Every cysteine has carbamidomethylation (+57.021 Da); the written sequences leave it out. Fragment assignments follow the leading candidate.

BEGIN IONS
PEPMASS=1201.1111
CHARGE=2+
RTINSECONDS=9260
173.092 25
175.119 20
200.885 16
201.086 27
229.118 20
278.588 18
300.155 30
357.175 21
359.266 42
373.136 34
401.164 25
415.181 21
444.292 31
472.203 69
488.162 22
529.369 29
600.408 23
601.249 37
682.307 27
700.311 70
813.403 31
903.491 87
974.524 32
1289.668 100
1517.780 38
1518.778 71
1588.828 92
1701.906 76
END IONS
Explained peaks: 359.266 = y3 +VLK, 529.369 = y5 +AV, 600.408 = y6 +A, 903.491 = y9 +GMD, 1289.668 = y13, 1517.780 = y15 +DI, 1588.828 = y16 +A, 1701.906 = y17 +L, 229.118 = b2 +DI, 401.164 = b4 +GD, 472.203 = b5 +A, 601.249 = b6 +E, 700.311 = b7 +V, 813.403 = b8 +L, 682.307 = b7-H2O, 173.092 = internal AE-CO, 201.086 = internal AE, 300.155 = internal AEV, 357.175 = internal IGDA, 373.136 = internal GDAE, 415.181 = internal DAEV
Plausible peptides:
1) DIGDAEVLADIADSIGMDAAVVLK [confident, 99%]
Error: -0.7 ppm
Matched intensity: 81%
Protein: DSBA-like thioredoxin family protein (SPO2070, Q5LRQ5)
Taxon: Ruegeria pomeroyi
Precursor neutral mass: 2400.208 Da
Residues whose order the peaks leave open: D1-I2, G3-D4, D10-I11, A12-I15, G16-D18, A20-V21, V22-K24

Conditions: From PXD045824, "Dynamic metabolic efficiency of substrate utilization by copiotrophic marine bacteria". Organisms in this study: Alteromonas macleodii and Ruegeria pomeroyi DSS-3. The sample: strain: DSS-3; material: cells; medium: acetate. The proteins underwent trypsin digestion. Spectrometer: Orbitrap Fusion.